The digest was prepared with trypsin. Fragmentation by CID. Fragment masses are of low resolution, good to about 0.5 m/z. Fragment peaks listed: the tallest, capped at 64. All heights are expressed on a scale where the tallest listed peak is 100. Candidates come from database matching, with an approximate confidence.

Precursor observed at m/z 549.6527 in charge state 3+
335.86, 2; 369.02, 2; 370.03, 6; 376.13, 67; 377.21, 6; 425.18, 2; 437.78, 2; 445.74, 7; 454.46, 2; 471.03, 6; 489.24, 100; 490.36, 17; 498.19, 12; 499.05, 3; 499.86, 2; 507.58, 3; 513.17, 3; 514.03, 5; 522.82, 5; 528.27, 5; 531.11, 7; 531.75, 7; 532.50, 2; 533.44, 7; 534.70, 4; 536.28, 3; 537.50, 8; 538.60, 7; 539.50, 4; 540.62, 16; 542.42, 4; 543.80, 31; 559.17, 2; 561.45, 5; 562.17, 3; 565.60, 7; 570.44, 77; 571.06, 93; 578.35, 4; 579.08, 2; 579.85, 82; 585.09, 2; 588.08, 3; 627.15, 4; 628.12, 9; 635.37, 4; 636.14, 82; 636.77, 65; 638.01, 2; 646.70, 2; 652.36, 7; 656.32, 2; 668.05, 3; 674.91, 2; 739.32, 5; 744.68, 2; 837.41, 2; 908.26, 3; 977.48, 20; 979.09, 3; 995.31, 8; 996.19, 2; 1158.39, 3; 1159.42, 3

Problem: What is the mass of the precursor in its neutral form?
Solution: (m/z − 1.00728) × 3 = 1645.936 Da.

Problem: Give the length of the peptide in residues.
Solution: It contains 10 residues.

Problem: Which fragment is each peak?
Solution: 376.13 y1+, 489.24 y2+, 652.36 y3+, 739.32 y4+, 498.19 b7++, 1158.39 b8+, 579.85 b8++, 636.14 b9++, 977.48 b7-H2O+, 570.44 y8-H2O++ or b8-H2O++, 543.80 precursor-H2O+++, 377.21 y1+ isotope, 490.36 y2+ isotope

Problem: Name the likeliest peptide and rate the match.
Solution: (+229.16)-IFSTTESYLK(+229.16), 0.99

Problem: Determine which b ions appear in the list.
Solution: b7, b8 and b9.

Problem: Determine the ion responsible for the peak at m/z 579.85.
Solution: Peak at m/z 579.85, assigned b8++: the first 8 residues (IFSTTESY), charge 2+.

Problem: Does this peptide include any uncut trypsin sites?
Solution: None were missed.